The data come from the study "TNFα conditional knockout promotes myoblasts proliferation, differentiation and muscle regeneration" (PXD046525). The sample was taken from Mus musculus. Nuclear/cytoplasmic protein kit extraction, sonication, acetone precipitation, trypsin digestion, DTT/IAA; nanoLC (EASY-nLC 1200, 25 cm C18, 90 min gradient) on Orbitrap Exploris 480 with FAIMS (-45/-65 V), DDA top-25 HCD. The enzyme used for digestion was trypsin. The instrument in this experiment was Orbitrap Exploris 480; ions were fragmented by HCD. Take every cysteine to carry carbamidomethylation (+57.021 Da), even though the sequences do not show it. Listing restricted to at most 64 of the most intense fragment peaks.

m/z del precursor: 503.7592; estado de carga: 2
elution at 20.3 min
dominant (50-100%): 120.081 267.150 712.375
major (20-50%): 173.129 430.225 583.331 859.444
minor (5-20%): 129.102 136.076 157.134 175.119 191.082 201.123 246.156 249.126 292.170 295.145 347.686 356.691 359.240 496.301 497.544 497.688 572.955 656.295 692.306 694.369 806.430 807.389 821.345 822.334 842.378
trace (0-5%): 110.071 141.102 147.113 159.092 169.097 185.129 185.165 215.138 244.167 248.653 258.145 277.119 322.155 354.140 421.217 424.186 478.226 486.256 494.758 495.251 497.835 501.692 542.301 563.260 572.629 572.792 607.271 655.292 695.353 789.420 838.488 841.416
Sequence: FFESHIAR, confident, 99%
Chemical formula: C47H67N13O12
Calculated mass: 1005.5032 Da
Error: +0.6 ppm
Cleavages seen: 7 of 7
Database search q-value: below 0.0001
Organism: Mus musculus
Order taken from the database: none
Interpreted peaks: 175.119 [y1] | 246.156 [y2] | 359.240 [y3] | 496.301 [y4] | 248.653 [y4(2+)] | 583.331 [y5] | 292.170 [y5(2+)] | 712.375 [y6] | 356.691 [y6(2+)] | 859.444 [y7] | 430.225 [y7(2+)] | 295.145 [b2] | 424.186 [b3] | 694.369 [y6-H2O] | 695.353 [y6-NH3] | 347.686 [y6-H2O(2+)] | 421.217 [y7-H2O(2+)] | 267.150 [a2] | 494.758 [parent-H2O(2+)] | 495.251 [parent-NH3(2+)] | 157.134 [int. IA-CO] | 185.129 [int. IA] | 249.126 [int. FE-CO] | 277.119 [int. FE] | 354.140 [int. ESH] | 110.071 [H immonium] | 120.081 [F immonium]